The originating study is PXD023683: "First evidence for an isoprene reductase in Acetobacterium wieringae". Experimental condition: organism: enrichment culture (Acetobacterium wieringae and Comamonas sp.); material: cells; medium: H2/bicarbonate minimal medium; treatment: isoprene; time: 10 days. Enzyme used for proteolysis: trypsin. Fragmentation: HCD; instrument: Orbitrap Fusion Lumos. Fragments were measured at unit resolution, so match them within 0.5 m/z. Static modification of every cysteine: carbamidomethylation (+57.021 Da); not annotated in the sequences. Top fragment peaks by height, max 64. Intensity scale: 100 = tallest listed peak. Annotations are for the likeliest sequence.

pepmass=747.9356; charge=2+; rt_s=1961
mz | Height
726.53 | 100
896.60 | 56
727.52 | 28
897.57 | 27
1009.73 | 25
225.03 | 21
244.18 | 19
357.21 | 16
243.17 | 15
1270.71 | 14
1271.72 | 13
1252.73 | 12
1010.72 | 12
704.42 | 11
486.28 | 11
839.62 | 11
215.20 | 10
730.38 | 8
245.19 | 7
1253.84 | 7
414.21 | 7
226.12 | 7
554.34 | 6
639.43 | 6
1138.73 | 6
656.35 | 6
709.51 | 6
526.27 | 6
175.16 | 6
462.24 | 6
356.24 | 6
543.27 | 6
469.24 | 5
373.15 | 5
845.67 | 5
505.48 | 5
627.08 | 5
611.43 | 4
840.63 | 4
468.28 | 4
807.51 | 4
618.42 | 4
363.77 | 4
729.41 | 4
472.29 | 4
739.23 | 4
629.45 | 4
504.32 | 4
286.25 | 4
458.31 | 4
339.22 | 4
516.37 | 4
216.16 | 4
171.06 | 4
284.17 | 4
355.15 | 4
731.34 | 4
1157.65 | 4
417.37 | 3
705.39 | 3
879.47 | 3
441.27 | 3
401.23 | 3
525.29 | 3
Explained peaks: y6 (726.53), y8 (896.60), y6 13C (727.52), y8 13C (897.57), y9 (1009.73), b2-H2O (225.03), b3 (357.21), b2 (243.17), y11 (1252.73), y9 13C (1010.72), b4 (486.28), y7 (839.62), a2 (215.20), y11 13C (1253.84), b6-NH3 (639.43), y10 (1138.73), b6 (656.35), y6-NH3 (709.51), y1 (175.16), b4-NH3 (469.24), y9(2+) (505.48), y11(2+) (627.08), y5-H2O (611.43), y7 13C (840.63), b4-H2O (468.28), y6(2+) (363.77), y5 (629.45), y2-NH3 (286.25), a4 (458.31), b3-H2O (339.22), y4 (516.37), y3 (417.37)
Peptide call: IENELGIPIVNKR - high, 99%
Mods: none | Chemical formula: C66H115N19O20 | Theoretical neutral mass: 1493.8566 Da | Precursor mass error: +0.0 ppm | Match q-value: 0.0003 | Measured neutral mass: 1493.857 Da